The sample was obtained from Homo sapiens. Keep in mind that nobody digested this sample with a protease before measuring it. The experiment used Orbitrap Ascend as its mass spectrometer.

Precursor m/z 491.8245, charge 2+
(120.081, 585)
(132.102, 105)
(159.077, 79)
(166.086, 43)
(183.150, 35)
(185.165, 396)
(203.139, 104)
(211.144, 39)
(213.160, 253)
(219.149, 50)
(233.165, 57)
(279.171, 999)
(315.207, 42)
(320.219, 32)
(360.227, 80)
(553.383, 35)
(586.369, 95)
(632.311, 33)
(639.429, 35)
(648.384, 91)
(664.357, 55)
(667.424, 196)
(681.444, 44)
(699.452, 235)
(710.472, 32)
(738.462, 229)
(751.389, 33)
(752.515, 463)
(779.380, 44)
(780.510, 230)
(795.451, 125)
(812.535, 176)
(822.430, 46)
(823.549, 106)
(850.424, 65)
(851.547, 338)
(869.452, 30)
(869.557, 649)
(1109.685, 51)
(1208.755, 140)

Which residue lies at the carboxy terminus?
L/I, leucine or isoleucine.

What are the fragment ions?
mz,ion
869.557,y8
752.515,a7
851.547,b8
699.452,y6
780.510,b7
667.424,b6
812.535,y7
823.549,a8
132.102,y1
203.139,y2
586.369,y5
553.383,b5
639.429,a6

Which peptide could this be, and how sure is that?
#1 IGLIRNLAL (prob. 0.99)
Apparently also in the isolation window: DAFARAFAL (2+), giving b6 632.311, y6 648.384, b7 779.380, y7 795.451, b8 850.424